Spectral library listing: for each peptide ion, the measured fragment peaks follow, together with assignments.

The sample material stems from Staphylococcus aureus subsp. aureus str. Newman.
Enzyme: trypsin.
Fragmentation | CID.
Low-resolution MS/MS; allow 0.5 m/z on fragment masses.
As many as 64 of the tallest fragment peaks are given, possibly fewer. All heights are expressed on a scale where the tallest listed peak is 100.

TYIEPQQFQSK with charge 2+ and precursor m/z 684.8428
229.04[3]
237.08[10] "a2+"
243.16[3]
265.07[13] "b2+"
378.23[12] "b3+"
431.73[20] "y7++"
479.35[5] "a4+"
484.43[3]
489.28[5] "b4-H2O+"
507.21[22] "b4+"
509.32[7] "y4+"
516.41[4]
521.42[3]
529.57[3]
530.35[3]
531.31[3]
534.74[3]
538.61[18]
539.34[5]
548.29[7]
549.37[4]
552.88[16] "y9++"
561.56[4]
570.35[10]
599.21[5]
634.69[4]
653.64[3]
654.84[5]
661.00[9]
662.52[5]
663.32[22]
664.39[9]
665.47[4]
666.58[19]
667.42[7]
669.36[6]
672.99[5]
675.48[91] "p-H2O++"
676.54[3]
762.43[4]
763.47[3]
819.39[18]
820.46[22]
821.49[6]
860.67[4]
862.49[100] "y7+"
863.11[6]
885.65[3]
942.26[5]
949.61[3]
966.48[6]
967.57[14]
968.54[3]
991.51[40] "y8+"
1007.54[3] "b8+"
1067.59[3]
1068.58[7]
1069.61[3]
1075.68[5]
1076.58[10]
1077.66[4]
1104.63[24] "y9+"
1139.72[14]
1140.74[5]
Chance of being right: 99%

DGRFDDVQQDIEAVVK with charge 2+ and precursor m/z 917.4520
416.38[10] "y4+"
544.42[6]
545.41[6] "y5+"
588.66[8]
591.30[25] "b5+"
631.51[7]
645.36[7] "b11++"
658.50[16] "y6+"
672.48[6]
693.39[11]
695.64[7]
706.29[34] "b6+"
709.79[15]
736.30[11]
737.07[6]
743.62[12]
744.53[6]
745.48[30] "b13++"
775.61[12]
792.45[17]
794.76[10]
804.11[10]
805.43[17] "b7+"
811.47[6]
842.61[12]
843.54[8]
860.05[100] "y15++"
886.29[8]
888.42[7]
890.53[6]
891.48[10]
892.62[7]
895.39[8]
896.55[7]
898.89[15]
899.68[33]
900.60[13]
908.56[9] "p-H2O++"
933.61[17] "b8+"
973.69[7]
1004.68[15]
1029.67[8] "y9+"
1061.52[20] "b9+"
1062.44[7] "b9+ iso1"
1102.79[9]
1103.84[8]
1105.61[9]
1128.72[31] "y10+"
1129.61[7] "y10+ iso1"
1161.52[8]
1176.58[36] "b10+"
1177.51[8] "b10+ iso1"
1217.73[12]
1243.72[13] "y11+"
1244.80[7] "y11+ iso1"
1263.63[6]
1289.73[11] "b11+"
1304.78[12]
1418.74[18] "b12+"
1489.62[14] "b13+"
1588.84[29] "b14+"
1590.00[8] "b14+ iso1"
1687.91[8] "b15+"
1688.93[6] "b15+ iso1"
Chance of being right: 99%